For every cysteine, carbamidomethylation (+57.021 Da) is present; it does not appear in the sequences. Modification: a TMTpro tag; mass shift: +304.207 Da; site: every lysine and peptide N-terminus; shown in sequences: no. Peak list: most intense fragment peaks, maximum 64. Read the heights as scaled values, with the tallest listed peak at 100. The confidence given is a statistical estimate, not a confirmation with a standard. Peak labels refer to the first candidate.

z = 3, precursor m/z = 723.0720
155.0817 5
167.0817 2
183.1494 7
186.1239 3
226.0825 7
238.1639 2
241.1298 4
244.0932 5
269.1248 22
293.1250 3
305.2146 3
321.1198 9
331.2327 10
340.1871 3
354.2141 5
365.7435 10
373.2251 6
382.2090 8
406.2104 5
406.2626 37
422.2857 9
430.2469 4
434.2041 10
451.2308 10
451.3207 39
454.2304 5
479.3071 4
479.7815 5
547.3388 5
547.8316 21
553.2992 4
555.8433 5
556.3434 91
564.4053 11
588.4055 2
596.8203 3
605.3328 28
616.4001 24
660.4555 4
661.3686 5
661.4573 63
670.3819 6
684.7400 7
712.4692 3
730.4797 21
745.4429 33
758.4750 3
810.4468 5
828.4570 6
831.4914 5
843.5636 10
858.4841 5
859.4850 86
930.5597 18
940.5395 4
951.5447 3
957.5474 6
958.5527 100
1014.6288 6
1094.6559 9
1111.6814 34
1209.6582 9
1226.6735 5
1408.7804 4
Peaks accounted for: 451.3207 -> y1, 564.4053 -> y2, 661.4573 -> y3, 331.2327 -> y3++, 828.4570 -> y4, 1209.6582 -> y8, 605.3328 -> y8++, 406.2626 -> b1, 616.4001 -> b3, 745.4429 -> b4, 859.4850 -> b5, 958.5527 -> b6, 1226.6735 -> b9, 730.4797 -> y4-H3PO4, 810.4468 -> y4-H2O, 365.7435 -> y4-H3PO4++, 843.5636 -> y5-H3PO4, 422.2857 -> y5-H3PO4++, 479.3071 -> y6-H3PO4++, 1014.6288 -> y7-H3PO4, 1111.6814 -> y8-H3PO4, 556.3434 -> y8-H3PO4++, 596.8203 -> y8-NH3++, 940.5395 -> b6-H2O, 1408.7804 -> b11-H3PO4, 588.4055 -> a3, 831.4914 -> a5, 930.5597 -> a6, 155.0817 -> internal-PG, 226.0825 -> internal-EN-H2O, 244.0932 -> internal-EN, 269.1248 -> internal-PGN, 340.1871 -> internal-PLE, 382.2090 -> internal-PGNL, 454.2304 -> internal-PLEN, 553.2992 -> internal-PLENV, 305.2146 -> tag ion
Best match: TPLENVPGNLS[Phospho]PIK
ID confidence: 99%
Modifications: phosphorylation on S11
Matched intensity: 82%
Bonds covered: 10 of 13
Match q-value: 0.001
Protein: Neurobeachin (Nbea, Q9EPN1)
Residues: 1509-1522
Protein's organism: Mus musculus
Residues whose order the peaks leave open: P2-L3, P7-N9

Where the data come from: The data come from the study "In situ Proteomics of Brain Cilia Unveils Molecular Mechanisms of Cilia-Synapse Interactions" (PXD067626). Sample: Mus musculus. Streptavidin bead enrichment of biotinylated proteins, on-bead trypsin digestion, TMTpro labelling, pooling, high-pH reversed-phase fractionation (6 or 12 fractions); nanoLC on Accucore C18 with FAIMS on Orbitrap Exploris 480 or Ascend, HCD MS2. Sample conditions: extract: streptavidin-enriched biotinylated proteins. Proteins were cut into peptides with trypsin. The method of fragmentation was HCD.